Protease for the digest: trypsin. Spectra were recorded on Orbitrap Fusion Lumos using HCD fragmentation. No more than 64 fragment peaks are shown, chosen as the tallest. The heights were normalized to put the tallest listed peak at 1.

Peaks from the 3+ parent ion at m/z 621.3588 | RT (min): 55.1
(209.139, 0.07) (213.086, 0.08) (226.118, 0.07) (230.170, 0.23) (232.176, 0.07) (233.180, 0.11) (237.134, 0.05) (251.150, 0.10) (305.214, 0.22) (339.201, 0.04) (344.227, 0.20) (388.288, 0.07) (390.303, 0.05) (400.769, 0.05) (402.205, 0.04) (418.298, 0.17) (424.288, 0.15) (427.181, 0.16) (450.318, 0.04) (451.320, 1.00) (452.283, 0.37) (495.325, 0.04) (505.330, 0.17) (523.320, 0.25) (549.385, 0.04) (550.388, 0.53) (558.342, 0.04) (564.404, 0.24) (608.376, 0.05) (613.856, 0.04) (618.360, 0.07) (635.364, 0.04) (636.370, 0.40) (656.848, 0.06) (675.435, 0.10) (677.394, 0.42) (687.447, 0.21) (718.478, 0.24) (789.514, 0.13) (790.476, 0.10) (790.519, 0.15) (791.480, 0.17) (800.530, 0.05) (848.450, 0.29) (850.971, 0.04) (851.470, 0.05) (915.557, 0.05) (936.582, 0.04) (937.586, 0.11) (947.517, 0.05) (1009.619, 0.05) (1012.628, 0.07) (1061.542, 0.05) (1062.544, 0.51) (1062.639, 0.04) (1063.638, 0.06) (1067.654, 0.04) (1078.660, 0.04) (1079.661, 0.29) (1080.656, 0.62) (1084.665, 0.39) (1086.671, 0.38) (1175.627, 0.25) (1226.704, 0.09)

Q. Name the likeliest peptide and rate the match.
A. [TMTpro]-ISMPDVDLHVK[TMTpro], probability 99%

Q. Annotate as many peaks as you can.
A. HV-CO internal 209.139, PD internal 213.086, HV internal 237.134, LH internal 251.150, cleaved tag 305.214, y3^2 344.227, a1 390.303, y4^2 400.769, b1 418.298, PDVD internal 427.181, y1 451.320, b2 505.330, y2 550.388, a3 608.376, y8^2 613.856, b3-H2O 618.360, b3 636.370, b9^2 656.848, y3 687.447, y4 800.530, b5 848.450, y5 915.557, b6 947.517, b7 1062.544, b8 1175.627, y8 1226.704